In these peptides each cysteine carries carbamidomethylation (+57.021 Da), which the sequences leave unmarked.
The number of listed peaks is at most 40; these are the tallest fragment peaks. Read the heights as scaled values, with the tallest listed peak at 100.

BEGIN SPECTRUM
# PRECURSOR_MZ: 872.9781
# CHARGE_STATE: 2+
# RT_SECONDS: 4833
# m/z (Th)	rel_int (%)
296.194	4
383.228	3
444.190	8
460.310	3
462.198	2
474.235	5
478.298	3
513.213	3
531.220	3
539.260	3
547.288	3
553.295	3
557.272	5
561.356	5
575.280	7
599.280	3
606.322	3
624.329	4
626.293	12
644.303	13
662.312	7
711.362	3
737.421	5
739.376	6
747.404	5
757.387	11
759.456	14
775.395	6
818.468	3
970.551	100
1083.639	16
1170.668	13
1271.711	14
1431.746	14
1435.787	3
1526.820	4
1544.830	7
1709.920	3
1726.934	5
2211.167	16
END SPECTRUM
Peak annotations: y9 at 970.551 | y10 at 1083.639 | y7 at 759.456 | y12 at 1271.711 | y13 at 1431.746 | y11 at 1170.668 | b6-18 at 644.303 | b7-18 at 757.387 | b6 at 662.312 | y14 at 1544.830 | b5 at 575.280 | b7 at 775.395 | a7 at 747.404 | y5 at 561.356 | b5-18 at 557.272 | b4 at 474.235 | int(PNPTTL) at 624.329 | b3-18 at 296.194 | y14-18 at 1526.820 | y4 at 460.310 | a5 at 547.288 | int(SICT) at 462.198
Rank 1: LSICTSLPNPTTLISK
Certainty: 0.99
PTMs: only the fixed ones
Calculated monoisotopic mass: 1743.9441 Da
Error: -1.4 ppm
Share of listed intensity explained: 75%
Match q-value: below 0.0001
Protein: DBH-like monooxygenase protein 2 homolog (LOC113120504, A0A6P6RLI1)
Residues: 471-486
Precursor neutral mass: 1743.942 Da

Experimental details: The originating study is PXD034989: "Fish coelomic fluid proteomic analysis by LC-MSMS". Protein cleavage by trypsin. Source instrument: timsTOF Pro.